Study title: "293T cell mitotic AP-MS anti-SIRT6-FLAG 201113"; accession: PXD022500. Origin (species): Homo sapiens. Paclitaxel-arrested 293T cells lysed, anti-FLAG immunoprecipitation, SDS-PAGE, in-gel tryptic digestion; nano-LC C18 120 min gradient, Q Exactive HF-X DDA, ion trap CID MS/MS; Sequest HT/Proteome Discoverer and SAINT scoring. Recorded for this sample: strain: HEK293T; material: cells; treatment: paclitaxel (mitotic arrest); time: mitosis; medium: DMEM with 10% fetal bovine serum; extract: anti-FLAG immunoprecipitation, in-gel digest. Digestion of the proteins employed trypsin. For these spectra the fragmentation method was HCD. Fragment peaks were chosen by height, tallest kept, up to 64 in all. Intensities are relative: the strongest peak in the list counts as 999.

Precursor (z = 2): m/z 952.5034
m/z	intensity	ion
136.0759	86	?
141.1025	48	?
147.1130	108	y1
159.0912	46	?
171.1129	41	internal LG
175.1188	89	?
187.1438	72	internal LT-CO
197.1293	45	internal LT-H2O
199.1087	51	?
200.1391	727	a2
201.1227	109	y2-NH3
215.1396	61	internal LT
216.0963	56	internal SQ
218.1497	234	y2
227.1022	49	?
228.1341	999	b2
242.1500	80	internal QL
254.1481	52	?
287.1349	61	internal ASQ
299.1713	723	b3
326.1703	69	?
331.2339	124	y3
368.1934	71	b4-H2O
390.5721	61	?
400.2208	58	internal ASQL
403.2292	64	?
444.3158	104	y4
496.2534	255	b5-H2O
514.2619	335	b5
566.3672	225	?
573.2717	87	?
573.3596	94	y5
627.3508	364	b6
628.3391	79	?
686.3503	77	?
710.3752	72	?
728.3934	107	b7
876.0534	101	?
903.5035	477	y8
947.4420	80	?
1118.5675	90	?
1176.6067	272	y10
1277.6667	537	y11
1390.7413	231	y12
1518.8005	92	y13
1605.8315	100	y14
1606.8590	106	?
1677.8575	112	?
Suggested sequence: (cam)-VAASQLTC(cam)LGC(cam)LELIAK - medium